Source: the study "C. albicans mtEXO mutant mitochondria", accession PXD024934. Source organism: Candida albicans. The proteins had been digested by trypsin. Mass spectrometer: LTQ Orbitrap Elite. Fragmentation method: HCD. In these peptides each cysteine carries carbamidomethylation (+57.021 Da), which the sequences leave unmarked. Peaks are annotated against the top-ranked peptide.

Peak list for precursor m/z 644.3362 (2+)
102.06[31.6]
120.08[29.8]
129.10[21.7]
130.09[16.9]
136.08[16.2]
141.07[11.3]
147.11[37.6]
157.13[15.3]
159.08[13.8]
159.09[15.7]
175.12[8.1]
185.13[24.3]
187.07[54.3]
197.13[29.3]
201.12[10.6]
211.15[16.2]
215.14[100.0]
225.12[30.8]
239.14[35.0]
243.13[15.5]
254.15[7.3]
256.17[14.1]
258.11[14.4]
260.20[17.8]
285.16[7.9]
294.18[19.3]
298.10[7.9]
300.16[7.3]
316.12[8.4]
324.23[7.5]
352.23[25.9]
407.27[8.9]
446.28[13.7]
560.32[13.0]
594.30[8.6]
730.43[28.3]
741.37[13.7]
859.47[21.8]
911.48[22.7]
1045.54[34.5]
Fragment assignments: 147.11 -> y1 +K, 260.20 -> y2 +L, 446.28 -> y3 +W, 560.32 -> y4 +N, 730.43 -> y6 +GL, 859.47 -> y7 +E, 1045.54 -> y9 +GE, 243.13 -> b2 +EL, 300.16 -> b3 +G, 129.10 -> y1-H2O, 130.09 -> y1-NH3, 225.12 -> b2-H2O, 102.06 -> a1, 215.14 -> a2, 159.08 -> int(GE-CO), 187.07 -> int(GE), 285.16 -> int(GLN), 298.10 -> int(GEE-H2O), 316.12 -> int(GEE), 159.09 -> imm(W)
Peptide call: ELGEEGLNWLK (prob. 0.99)
Modified residues: none | Molecular formula: C58H90N14O19 | Monoisotopic mass: 1286.6507 Da | Mass error: +5.6 ppm | Explained intensity: 60% | Bonds covered: 8 of 10 | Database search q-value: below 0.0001 | Measured neutral mass: 1286.658 Da